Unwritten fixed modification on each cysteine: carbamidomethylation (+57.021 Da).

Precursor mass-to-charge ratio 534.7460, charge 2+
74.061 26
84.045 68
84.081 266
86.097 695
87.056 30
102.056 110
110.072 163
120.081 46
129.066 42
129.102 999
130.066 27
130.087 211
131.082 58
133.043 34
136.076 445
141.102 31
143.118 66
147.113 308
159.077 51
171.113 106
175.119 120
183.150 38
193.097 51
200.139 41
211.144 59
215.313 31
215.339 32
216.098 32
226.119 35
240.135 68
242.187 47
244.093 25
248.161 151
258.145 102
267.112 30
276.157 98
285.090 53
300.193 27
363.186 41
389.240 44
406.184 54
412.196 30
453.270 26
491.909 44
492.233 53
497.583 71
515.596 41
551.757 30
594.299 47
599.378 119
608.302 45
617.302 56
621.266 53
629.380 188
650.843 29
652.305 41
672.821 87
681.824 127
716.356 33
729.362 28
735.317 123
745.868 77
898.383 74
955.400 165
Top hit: LGYNEEDTK (confidence 0.99)
Monoisotopic mass: 1067.4771 Da
From protein: Malate/L-lact (ISS) (Esi_0402_0003, D7G0G7)
Protein positions: 39-47
Taxon: Ectocarpus siliculosus
Order taken from the database: none
Annotation:
  74.061 imm. T
  84.045 imm. E-H2O
  84.081 imm. K-NH3
  86.097 imm. L/I
  87.056 imm. N
  102.056 imm. E
  129.102 y1-H2O
  130.087 y1-NH3
  136.076 imm. Y
  143.118 a2
  147.113 y1
  171.113 b2
  248.161 y2
  363.186 y3
  492.233 y4
  621.266 y5
  735.317 y6
  898.383 y7
  955.400 y8

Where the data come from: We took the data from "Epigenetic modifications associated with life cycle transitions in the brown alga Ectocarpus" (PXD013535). The sample is from Ectocarpus siliculosus. Histones acid-extracted from isolated nuclei, TCA-precipitated, separated on 14% SDS-PAGE; bands excised and digested with trypsin/LysC (or chymotrypsin, ArgC, elastase); nanoLC-MS/MS on Q Exactive HF-X or TripleTOF 6600, Mascot search. Sample conditions: strain: Ec32; material: histones from isolated nuclei; extract: acid-extracted histones, SDS-PAGE gel band, protease digest. The protein sample was treated with trypsin for digestion. Run on Q Exactive HF-X, fragmented with HCD.